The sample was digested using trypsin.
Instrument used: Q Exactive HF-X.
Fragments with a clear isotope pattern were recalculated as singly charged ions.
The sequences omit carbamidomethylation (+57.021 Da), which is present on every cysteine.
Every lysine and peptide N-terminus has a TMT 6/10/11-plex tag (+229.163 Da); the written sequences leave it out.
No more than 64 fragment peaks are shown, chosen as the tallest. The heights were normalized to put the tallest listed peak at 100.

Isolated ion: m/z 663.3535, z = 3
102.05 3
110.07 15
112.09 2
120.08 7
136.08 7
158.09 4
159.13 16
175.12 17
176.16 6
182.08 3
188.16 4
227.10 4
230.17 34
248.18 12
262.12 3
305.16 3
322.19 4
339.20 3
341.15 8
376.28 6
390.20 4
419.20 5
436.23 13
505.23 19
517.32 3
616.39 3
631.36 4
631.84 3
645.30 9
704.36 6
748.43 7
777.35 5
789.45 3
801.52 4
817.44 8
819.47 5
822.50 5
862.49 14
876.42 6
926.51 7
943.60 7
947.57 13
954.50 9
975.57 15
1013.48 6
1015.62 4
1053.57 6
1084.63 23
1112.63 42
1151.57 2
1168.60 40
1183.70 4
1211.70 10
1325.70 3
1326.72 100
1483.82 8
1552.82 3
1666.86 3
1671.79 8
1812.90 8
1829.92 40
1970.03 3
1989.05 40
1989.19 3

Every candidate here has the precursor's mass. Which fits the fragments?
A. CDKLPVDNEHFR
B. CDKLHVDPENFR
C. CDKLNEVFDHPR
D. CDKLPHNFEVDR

Answer: B
Matching b and y ions: 9 for A, 16 for B, 7 for C and 7 for D.

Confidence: 99%
Fragment assignments:
175.12	y1
322.19	y2
436.23	y3
777.35	y6
876.42	y7
1013.48	y8
1483.82	y10
390.20	b1
505.23	b2
862.49	b3
975.57	b4
1112.63	b5
1211.70	b6
1326.72	b7
1552.82	b9
1666.86	b10
158.09	y1-NH3
305.16	y2-NH3
419.20	y3-NH3
645.30	y5-NH3
947.57	a4
1084.63	a5
1183.70	a6
227.10	internal PE
262.12	internal NF
341.15	internal PEN
102.05	imm(E)
110.07	imm(H)
112.09	imm(R-NH3)
120.08	imm(F)
230.17	tag ion